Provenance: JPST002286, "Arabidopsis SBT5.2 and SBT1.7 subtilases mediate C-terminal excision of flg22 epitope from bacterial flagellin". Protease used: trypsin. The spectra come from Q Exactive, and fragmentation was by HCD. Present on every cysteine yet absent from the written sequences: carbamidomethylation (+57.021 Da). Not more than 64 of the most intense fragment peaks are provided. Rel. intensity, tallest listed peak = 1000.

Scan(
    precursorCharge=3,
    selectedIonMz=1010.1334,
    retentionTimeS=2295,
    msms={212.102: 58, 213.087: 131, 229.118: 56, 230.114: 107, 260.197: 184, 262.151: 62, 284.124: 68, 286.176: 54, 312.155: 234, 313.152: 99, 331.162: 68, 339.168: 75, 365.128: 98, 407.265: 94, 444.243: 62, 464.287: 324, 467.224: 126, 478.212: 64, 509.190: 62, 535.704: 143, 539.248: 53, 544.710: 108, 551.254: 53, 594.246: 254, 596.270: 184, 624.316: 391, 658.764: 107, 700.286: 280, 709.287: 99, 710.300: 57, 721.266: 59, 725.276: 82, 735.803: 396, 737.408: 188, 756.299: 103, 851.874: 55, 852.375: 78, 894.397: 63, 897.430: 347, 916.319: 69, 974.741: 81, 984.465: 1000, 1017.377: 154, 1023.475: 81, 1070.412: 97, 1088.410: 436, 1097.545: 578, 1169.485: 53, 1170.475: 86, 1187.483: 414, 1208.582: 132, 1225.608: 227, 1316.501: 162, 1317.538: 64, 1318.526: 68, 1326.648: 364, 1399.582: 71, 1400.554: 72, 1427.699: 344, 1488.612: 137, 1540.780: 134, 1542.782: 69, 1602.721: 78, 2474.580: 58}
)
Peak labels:
260.197 y2
407.265 y3
464.287 y4
624.316 y5
737.408 y6
897.430 y7
984.465 y8
1097.545 y9
1225.608 y10
1326.648 y11
1427.699 y12
1540.780 y13
339.168 b4
467.224 b5
596.270 b6
756.299 b7
916.319 b8
1017.377 b9
1088.410 b10
1187.483 b11
1488.612 b14
1208.582 y10-NH3
1070.412 b10-H2O
1169.485 b11-H2O
1400.554 b13-NH3
212.102 int TQ-H2O
229.118 int VE
230.114 int TQ
286.176 int TAL
313.152 int PSQ
331.162 int TTQ
365.128 int CGF
444.243 int LTTQ
478.212 int LCGF
539.248 int PPSQE
Top candidate: GPPSQECCTAVETALTTQLSCLCGFIK [highly likely, 95%]
Modified residues: only the fixed ones | Formula: C126H206N34O44S4 | Theoretical neutral mass: 3027.3810 Da | Matched intensity: 68% | Backbone bonds with an ion: 20 of 26 | Stretches of unproven order: G1-S4, E12-A14, I26-K27